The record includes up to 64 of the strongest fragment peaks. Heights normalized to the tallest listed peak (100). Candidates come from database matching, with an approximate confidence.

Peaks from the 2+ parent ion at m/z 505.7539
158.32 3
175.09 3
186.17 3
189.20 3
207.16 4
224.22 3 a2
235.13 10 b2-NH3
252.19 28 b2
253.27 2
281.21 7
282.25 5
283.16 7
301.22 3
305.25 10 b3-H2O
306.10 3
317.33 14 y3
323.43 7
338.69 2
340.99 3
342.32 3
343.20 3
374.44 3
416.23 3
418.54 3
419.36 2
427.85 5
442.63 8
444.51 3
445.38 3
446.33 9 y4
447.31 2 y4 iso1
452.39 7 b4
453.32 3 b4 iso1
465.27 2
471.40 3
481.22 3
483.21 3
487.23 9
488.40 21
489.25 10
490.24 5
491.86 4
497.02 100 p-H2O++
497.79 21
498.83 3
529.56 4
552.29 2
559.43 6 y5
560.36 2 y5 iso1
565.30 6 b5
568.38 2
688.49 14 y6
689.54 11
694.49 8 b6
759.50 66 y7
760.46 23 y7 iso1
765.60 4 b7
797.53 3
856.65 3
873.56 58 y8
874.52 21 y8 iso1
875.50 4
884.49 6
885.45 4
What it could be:
1) HNAEIEAAR [99%]
Modified residues: none
Monoisotopic mass: 1009.4941 Da
Share of listed intensity explained: 65%
Cleavages seen: 7 of 8
Neutral mass: 1009.493 Da
Order not fixed by the main ion series: A8-R9

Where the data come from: Species in the dataset: Bathymodiolus thermophilus and Bathymodiolus azoricus. Sample details: material: gill tissue. For digestion, trypsin was used. Fragment m/z values are accurate only to about 0.5.